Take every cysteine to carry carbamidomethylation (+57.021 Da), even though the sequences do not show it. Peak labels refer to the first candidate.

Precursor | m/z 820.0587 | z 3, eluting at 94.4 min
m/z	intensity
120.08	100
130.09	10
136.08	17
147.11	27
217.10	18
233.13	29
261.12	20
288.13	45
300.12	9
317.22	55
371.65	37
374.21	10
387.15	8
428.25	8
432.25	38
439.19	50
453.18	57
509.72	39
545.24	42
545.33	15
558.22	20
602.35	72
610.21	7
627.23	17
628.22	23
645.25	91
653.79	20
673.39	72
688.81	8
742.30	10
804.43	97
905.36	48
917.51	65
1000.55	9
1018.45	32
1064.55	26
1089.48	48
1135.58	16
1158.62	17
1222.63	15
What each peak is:
147.11 → y1 +K
317.22 → y3 +GI
432.25 → y4 +D
545.33 → y5 +L
602.35 → y6 +G
673.39 → y7 +A
804.43 → y8 +M
917.51 → y9 +L
1064.55 → y10 +M(ox)
1135.58 → y11 +A
1222.63 → y12 +S
300.12 → b3 +SPD
387.15 → b4 +S
645.25 → b7 +SGN
742.30 → b8 +P
905.36 → b9 +Y
1018.45 → b10 +L
1089.48 → b11 +A
130.09 → y1-NH3
1000.55 → y10-CH4SO
1158.62 → y12-CH4SO
627.23 → b7-H2O
628.22 → b7-NH3
233.13 → int PY-CO
261.12 → int PY
374.21 → int PYL
453.18 → int FSAM(ox)
558.22 → int PDSSGN
120.08 → F immonium
136.08 → Y immonium
First choice: SPDSSGNPYLAFSAM(ox)LMAGLDGIK, probable
Molecular formula: C107H168N26O36S2 | Intensity explained: 80% | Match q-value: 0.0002 | Source protein: Glutamine synthetase (glnA1, P9WN39) | Protein positions: 369-392 | Organism: Mycobacterium tuberculosis | Measured neutral mass: 2457.154 Da

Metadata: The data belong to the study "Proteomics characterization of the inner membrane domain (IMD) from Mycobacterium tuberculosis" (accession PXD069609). Taxon: Mycobacterium tuberculosis TBR27. Sample conditions: material: inner membrane domain fraction; medium: Middlebrook 7H9 with OADC. Proteolysis: trypsin. MS instrument: Q Exactive.